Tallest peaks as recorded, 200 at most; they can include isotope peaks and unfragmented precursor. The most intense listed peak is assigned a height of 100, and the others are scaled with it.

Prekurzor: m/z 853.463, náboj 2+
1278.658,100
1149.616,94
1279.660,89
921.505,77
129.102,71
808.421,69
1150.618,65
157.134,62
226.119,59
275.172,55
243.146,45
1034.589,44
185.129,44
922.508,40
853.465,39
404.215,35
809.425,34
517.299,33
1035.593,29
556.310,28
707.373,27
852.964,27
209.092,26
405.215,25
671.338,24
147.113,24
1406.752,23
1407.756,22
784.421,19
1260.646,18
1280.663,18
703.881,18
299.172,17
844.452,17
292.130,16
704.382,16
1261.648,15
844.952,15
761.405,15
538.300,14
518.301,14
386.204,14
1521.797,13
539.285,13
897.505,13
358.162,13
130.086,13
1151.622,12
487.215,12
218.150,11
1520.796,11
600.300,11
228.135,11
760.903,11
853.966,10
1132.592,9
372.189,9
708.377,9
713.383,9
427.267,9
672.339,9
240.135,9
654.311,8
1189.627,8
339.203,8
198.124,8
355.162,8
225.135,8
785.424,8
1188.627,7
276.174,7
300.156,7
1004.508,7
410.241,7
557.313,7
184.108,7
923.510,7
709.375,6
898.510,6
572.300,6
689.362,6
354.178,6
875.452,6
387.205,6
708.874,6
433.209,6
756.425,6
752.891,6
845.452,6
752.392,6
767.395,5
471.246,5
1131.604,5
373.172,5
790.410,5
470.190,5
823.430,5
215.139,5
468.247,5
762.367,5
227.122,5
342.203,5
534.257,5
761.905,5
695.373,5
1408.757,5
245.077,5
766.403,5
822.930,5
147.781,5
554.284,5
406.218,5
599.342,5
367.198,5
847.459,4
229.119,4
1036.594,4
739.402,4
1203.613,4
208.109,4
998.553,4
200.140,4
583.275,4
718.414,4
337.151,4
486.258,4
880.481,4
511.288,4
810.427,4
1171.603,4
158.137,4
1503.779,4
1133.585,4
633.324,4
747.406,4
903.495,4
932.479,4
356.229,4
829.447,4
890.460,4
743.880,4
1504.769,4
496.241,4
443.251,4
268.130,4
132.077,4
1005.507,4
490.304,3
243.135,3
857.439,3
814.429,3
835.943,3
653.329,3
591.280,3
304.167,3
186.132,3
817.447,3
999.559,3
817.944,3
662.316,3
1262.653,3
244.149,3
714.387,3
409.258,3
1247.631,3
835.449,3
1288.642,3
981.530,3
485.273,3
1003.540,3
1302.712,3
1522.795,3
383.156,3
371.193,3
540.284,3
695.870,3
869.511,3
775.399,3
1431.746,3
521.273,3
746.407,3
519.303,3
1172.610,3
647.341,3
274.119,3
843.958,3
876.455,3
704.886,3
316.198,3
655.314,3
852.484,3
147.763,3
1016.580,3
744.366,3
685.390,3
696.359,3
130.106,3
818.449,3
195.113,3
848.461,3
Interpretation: no peptide assigned

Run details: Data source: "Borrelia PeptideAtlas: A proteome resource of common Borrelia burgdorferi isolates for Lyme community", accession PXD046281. Sample: Borreliella burgdorferi.